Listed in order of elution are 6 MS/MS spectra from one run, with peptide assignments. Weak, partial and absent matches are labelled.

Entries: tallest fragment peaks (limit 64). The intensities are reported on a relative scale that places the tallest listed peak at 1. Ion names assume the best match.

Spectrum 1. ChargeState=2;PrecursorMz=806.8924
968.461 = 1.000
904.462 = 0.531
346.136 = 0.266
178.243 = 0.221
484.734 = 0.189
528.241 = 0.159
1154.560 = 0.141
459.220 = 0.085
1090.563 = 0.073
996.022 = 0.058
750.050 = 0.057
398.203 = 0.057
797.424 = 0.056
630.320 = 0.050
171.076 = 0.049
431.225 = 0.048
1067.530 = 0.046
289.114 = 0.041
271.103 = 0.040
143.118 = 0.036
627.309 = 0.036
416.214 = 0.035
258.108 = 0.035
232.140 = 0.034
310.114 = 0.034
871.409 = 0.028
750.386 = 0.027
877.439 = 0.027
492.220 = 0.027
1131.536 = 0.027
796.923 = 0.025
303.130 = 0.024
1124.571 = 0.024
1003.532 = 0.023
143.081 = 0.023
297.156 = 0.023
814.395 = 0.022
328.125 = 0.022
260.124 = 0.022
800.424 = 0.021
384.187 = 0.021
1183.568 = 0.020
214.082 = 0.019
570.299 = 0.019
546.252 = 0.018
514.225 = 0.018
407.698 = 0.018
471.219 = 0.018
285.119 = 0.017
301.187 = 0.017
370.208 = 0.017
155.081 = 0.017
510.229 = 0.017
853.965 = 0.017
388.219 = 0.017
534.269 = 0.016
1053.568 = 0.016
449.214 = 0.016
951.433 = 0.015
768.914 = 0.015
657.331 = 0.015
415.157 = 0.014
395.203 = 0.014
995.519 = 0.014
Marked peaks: 570.299 (y6) | 814.395 (y8) | 407.698 (y8 2+) | 871.409 (y9) | 968.461 (y10) | 484.734 (y10 2+) | 1067.530 (y11) | 534.269 (y11 2+) | 1154.560 (y12) | 289.114 (b3) | 346.136 (b4) | 459.220 (b5) | 546.252 (b6) | 750.386 (y8-CH4SO) | 904.462 (y10-CH4SO) | 951.433 (y10-NH3) | 1003.532 (y11-CH4SO) | 1090.563 (y12-CH4SO) | 214.082 (b2-H2O) | 271.103 (b3-H2O) | 328.125 (b4-H2O) | 528.241 (b6-H2O) | 627.309 (b7-H2O) | 431.225 (a5) | 155.081 (int(PG))
Top hit: [Carbamyl]-STGGISVPGPM[Oxidation]GPSGPR
Match probability: 0.70
Lower-ranked matches: [Carbamyl]-STGGISVPGP[Oxidation]MGPSGPR (prob. 0.15)
Species: Homo sapiens

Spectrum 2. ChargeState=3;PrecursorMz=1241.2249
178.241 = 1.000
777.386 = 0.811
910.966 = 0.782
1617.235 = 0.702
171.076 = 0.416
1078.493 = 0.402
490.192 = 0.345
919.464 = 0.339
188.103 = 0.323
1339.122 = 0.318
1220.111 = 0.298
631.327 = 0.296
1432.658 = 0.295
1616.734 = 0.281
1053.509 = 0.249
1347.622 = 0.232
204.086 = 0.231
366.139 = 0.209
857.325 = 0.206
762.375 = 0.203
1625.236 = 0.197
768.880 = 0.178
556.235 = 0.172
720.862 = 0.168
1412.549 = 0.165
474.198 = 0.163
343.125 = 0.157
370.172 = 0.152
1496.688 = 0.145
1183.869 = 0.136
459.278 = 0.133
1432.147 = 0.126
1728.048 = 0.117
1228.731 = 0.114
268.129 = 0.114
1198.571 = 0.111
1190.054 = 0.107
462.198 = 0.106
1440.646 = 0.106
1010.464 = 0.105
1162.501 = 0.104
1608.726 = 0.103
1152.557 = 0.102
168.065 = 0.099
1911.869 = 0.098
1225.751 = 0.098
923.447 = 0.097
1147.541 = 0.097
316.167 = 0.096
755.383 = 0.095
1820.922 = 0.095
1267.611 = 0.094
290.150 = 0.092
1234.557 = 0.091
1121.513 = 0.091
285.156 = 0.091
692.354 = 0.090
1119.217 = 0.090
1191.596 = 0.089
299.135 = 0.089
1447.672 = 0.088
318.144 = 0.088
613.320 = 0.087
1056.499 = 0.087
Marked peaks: 459.278 (y3) | 631.327 (y5) | 316.167 (y5 2+) | 692.354 (y13 2+) | 720.862 (y14 2+) | 777.386 (y15 2+) | 1820.922 (y18) | 910.966 (y18 2+) | 1053.509 (y21 2+) | 1339.122 (y27 2+) | 1432.147 (y29 2+) | 1616.734 (y33 2+) | 1183.869 (y36 3+) | 343.125 (b4) | 490.192 (b5) | 613.320 (y5-H2O) | 768.880 (y15-NH3 2+) | 462.198 (a5) | 268.129 (int(P[Oxidation]GP)) | 318.144 (int(P[Oxidation]GF)) | 370.172 (int(P[Oxidation]GAQ)) | 556.235 (int(P[Oxidation]GAQGE)) | 1432.658 (y29 2+ isotope) | 1617.235 (y33 2+ isotope)
Top hit: GDP[Oxidation]GFP[Oxidation]GAQGEP[Oxidation]GSQGEP[Oxidation]GDPGLP[Oxidation]GPP[Oxidation]GLSIGDGDQRR
Match probability: 0.35

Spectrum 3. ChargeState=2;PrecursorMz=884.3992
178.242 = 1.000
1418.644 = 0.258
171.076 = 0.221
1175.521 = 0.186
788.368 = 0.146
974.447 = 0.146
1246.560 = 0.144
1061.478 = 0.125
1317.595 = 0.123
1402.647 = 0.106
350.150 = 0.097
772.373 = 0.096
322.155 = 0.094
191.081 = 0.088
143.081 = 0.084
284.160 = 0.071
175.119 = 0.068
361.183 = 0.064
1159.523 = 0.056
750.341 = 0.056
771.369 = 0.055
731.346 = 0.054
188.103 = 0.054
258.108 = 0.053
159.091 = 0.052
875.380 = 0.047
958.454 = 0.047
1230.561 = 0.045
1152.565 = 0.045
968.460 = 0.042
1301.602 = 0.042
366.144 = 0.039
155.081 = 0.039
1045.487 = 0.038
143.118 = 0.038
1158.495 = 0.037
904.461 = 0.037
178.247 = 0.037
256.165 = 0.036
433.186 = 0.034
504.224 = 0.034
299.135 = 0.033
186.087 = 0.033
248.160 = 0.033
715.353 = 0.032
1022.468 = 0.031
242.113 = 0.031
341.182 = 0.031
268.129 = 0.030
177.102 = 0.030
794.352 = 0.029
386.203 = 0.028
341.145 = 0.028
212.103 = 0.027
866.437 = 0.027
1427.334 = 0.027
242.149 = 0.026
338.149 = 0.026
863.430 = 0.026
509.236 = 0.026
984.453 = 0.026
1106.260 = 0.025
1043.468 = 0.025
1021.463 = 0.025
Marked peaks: 175.119 (y1) | 361.183 (y3) | 731.346 (y6) | 788.368 (y7) | 974.447 (y8) | 1061.478 (y9) | 1175.521 (y10) | 1246.560 (y11) | 1317.595 (y12) | 1418.644 (y13) | 350.150 (b2) | 794.352 (b7) | 1043.468 (y9-H2O) | 1158.495 (y10-NH3) | 433.186 (b3-H2O) | 504.224 (b4-H2O) | 322.155 (a2) | 242.113 (int(GP[Oxidation]A)) | 159.091 (imm W)
Top hit: YWTAANSWGP[Oxidation]AWGER
Match probability: 0.50
Lower-ranked matches: YWTAANSWGPAW[Oxidation]GER (prob. 0.20)

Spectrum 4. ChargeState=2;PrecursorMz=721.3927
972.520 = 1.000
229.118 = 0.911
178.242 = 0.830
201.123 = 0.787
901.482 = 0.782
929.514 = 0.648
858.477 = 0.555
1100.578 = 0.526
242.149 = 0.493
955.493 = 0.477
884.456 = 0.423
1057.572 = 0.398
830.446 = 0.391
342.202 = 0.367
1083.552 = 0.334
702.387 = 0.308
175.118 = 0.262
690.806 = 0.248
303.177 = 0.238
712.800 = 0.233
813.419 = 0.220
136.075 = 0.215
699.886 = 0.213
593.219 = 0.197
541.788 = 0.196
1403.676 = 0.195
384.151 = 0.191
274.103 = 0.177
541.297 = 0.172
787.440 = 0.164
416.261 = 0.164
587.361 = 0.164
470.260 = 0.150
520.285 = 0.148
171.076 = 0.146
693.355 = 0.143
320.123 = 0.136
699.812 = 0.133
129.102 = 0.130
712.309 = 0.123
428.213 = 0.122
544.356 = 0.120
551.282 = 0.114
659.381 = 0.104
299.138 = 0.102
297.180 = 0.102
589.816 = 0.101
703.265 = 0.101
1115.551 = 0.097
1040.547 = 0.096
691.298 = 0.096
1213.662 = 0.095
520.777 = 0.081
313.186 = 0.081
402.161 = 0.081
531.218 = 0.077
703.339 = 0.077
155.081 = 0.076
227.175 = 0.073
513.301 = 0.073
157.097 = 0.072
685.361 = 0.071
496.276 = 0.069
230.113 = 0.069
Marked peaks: 175.118 (y1) | 303.177 (y2) | 416.261 (y3) | 587.361 (y4) | 702.387 (y5) | 830.446 (y6) | 901.482 (y7) | 972.520 (y8) | 1100.578 (y9) | 1213.662 (y10) | 229.118 (b2) | 342.202 (b3) | 470.260 (b4) | 541.297 (b5) | 685.361 (y5-NH3) | 813.419 (y6-NH3) | 884.456 (y7-NH3) | 955.493 (y8-NH3) | 1083.552 (y9-NH3) | 541.788 (y9-H2O 2+) | 201.123 (a2) | 513.301 (a5) | 227.175 (int(LL)) | 242.149 (int(LQ)) | 313.186 (int(LQA))
Top hit: DLLQAAQDK[Carbamyl]LQR
Match probability: 0.90
Modified residues: carbamylation on K9; Intensity explained: 56%; Cleavages seen: 10 of 11; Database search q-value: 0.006; Species: Homo sapiens

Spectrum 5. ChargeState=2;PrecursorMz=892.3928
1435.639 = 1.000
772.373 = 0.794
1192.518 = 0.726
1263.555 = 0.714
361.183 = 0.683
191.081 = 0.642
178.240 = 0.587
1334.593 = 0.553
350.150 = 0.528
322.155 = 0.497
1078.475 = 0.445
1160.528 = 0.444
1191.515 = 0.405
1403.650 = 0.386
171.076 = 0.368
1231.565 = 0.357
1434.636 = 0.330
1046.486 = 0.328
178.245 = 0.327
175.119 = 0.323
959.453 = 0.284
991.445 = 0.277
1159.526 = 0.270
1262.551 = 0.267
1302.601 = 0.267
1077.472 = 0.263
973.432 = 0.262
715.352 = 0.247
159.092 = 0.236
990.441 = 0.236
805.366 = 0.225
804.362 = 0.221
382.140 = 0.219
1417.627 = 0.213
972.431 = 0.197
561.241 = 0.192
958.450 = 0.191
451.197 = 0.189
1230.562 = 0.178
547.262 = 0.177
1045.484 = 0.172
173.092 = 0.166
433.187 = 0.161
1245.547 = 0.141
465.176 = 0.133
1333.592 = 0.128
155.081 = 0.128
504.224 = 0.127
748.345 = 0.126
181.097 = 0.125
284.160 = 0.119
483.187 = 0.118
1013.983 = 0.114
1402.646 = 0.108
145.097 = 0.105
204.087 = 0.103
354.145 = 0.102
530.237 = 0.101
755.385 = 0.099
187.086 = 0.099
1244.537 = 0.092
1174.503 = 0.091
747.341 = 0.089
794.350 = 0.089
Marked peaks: 175.119 (y1) | 361.183 (y3) | 547.262 (y4) | 715.352 (y6) | 772.373 (y7) | 990.441 (y8) | 1077.472 (y9) | 1191.515 (y10) | 1262.551 (y11) | 1333.592 (y12) | 1434.636 (y13) | 350.150 (b2) | 451.197 (b3) | 794.350 (b7) | 530.237 (y4-NH3) | 972.431 (y8-H2O) | 1244.537 (y11-H2O) | 433.187 (b3-H2O) | 504.224 (b4-H2O) | 322.155 (a2) | 159.092 (imm W) | 991.445 (y8 isotope)
Top hit: YWTAANSW[Dioxidation]GPAWGER
Match probability: 0.90
Modified residues: dioxidation on W8; Intensity explained: 35%; Cleavages seen: 11 of 14; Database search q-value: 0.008; Species: Homo sapiens

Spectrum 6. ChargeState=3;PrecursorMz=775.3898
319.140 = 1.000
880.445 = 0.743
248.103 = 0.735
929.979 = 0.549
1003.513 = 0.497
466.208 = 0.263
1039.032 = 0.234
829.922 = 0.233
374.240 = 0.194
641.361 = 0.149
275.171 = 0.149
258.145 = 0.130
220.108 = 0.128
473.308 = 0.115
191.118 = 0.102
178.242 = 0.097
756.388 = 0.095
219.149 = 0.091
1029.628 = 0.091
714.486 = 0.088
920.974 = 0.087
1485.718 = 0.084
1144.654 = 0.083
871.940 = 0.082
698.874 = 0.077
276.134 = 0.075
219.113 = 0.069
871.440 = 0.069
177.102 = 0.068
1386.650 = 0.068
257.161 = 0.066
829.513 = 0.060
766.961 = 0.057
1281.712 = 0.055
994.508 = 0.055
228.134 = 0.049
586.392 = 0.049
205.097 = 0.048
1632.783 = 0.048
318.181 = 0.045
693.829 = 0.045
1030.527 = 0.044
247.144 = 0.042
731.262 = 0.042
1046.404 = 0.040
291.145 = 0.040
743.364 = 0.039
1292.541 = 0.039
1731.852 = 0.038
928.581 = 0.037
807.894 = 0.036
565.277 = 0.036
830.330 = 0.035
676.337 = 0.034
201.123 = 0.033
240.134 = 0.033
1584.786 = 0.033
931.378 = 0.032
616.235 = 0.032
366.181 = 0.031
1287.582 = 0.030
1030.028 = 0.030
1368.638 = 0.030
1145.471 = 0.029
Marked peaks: 275.171 (y2) | 374.240 (y3) | 473.308 (y4) | 586.392 (y5) | 714.486 (y6) | 829.513 (y7) | 928.581 (y8) | 1029.628 (y9) | 1144.654 (y10) | 1281.712 (y11) | 641.361 (y11 2+) | 698.874 (y12 2+) | 756.388 (y13 2+) | 829.922 (y14 2+) | 880.445 (y15 2+) | 929.979 (y16 2+) | 1003.513 (y17 2+) | 1039.032 (y18 2+) | 248.103 (b2) | 319.140 (b3) | 466.208 (b4) | 565.277 (b5) | 257.161 (y2-H2O) | 258.145 (y2-NH3) | 871.440 (y15-H2O 2+) | 871.940 (y15-NH3 2+) | 920.974 (y16-H2O 2+) | 994.508 (y17-H2O 2+) | 1030.028 (y18-H2O 2+) | 1030.527 (y18-NH3 2+) | 220.108 (a2) | 291.145 (a3) | 191.118 (int(FA-CO)) | 201.123 (int(VT)) | 219.113 (int(FA)) | 219.149 (int(FV-CO)) | 228.134 (int(VQ)) | 247.144 (int(FV)) | 318.181 (int(AFV)) | 366.181 (int(FAF))
Top hit: [Carbamyl]-GFAFVTFDDHDTVDKIVVQK
Match probability: 0.85
Modified residues: carbamylation on the N-terminus; Intensity explained: 86%; Cleavages seen: 17 of 19; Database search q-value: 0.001; Species: Homo sapiens

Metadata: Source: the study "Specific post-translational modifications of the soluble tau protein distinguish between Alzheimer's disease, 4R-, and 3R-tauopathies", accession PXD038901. Source species: Homo sapiens. Conditions of this sample: material: post mortem brain cortex. For digestion, trypsin was used. MS instrument: Orbitrap Fusion Lumos | fragmentation: HCD.